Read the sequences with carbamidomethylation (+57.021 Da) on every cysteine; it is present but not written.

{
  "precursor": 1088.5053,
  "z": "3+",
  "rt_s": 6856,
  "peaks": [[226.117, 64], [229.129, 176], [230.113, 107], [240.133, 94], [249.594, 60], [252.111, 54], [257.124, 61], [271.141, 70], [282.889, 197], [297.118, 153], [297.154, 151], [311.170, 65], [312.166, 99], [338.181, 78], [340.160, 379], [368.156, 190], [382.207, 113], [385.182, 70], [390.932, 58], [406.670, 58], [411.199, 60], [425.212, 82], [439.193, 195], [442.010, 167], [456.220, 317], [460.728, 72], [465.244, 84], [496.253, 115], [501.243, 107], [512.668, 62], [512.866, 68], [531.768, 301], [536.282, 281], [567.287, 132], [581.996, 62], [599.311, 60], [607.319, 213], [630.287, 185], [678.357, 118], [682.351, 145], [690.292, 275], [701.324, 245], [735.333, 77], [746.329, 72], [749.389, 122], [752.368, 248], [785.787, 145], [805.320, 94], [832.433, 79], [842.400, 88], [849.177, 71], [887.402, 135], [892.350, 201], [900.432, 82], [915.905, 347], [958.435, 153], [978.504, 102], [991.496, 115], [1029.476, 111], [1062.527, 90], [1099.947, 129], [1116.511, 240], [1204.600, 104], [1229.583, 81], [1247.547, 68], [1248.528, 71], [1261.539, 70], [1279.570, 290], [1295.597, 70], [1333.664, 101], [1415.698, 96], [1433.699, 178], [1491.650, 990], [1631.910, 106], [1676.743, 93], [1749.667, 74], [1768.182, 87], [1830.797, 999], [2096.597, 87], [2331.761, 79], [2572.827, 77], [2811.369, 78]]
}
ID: QGQAAPQAPAAAAATQPGGQPDYSAAWAEYYR [99%]
Chemical formula: C144H207N41O47 | Error: -3.9 ppm | Share of listed intensity explained: 60% | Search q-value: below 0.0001 | Source protein: Far upstream element (FUSE) binding protein 1 (FUBP1, A0A671V7K8) | Position in protein: 630-661 | Species: Sparus aurata | Precursor neutral mass: 3262.494 Da
Fragment matches: 1830.797 is y16, 1491.650 is y12, 340.160 is internal QPGG, 915.905 is y16++, 456.220 is b5, 1279.570 is y10, 536.282 is internal PQAPAA, 752.368 is b8, 701.324 is y5, 1116.511 is y9, 439.193 is b5-NH3, 368.156 is b4-NH3, 630.287 is y4, 1433.699 is b16, 297.118 is b3-NH3, 958.435 is y7, 297.154 is internal APQ, 887.402 is y6, 991.496 is b11, 382.207 is internal PAAAA, 1029.476 is y8, 501.243 is y3, 230.113 is internal TQ, 1204.600 is b14, 1415.698 is b16-H2O, 240.133 is internal AAP, 1676.743 is y14, 1062.527 is b12, 465.244 is internal PQAPA, 338.181 is y2, 735.333 is b8-NH3, 746.329 is y12++, 271.141 is internal QAA, 385.182 is b4, 311.170 is internal APAA, 226.117 is internal PQ, 257.124 is internal GQA

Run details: Sample: Sparus aurata. Sample conditions: material: skin mucus; treatment: hypoxia. Digest: trypsin. The spectra were recorded on Q Exactive.